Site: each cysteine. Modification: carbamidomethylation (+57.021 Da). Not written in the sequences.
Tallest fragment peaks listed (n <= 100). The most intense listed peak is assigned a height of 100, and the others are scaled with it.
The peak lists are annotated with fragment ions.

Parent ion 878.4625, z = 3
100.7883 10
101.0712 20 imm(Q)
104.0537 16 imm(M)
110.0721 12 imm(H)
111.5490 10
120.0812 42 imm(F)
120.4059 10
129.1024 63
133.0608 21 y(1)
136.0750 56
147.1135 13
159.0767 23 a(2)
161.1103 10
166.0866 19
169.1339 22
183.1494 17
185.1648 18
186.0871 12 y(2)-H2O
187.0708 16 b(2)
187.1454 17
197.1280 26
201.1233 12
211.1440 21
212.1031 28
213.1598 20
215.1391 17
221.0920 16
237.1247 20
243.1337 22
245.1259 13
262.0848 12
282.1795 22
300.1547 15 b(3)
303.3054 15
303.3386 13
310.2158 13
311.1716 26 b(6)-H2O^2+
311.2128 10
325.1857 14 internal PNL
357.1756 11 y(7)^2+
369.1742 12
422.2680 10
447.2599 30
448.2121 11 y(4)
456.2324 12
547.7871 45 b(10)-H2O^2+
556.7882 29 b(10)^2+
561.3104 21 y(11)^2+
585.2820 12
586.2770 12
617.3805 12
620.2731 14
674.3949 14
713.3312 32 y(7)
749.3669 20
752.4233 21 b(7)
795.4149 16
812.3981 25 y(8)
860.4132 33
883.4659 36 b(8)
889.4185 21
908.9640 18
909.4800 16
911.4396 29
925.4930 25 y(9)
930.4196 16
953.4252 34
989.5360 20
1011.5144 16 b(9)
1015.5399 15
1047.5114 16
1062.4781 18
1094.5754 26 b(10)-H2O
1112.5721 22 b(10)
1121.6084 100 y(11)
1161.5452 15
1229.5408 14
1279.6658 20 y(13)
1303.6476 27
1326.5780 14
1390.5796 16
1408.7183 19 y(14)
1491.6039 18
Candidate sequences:
1. DAIKPNLMQTLEGTPVLVHAGPFAN (confidence 99%)
Elemental formula: C118H189N31O35S
Monoisotopic mass: 2632.3683 Da
Mass error: -1.0 ppm
Intensity explained: 39%
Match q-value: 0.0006
Precursor neutral mass: 2632.366 Da
Peptide ends: one end was not made by the enzyme

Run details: Proteins were subjected to digestion with trypsin. Fragmentation = HCD.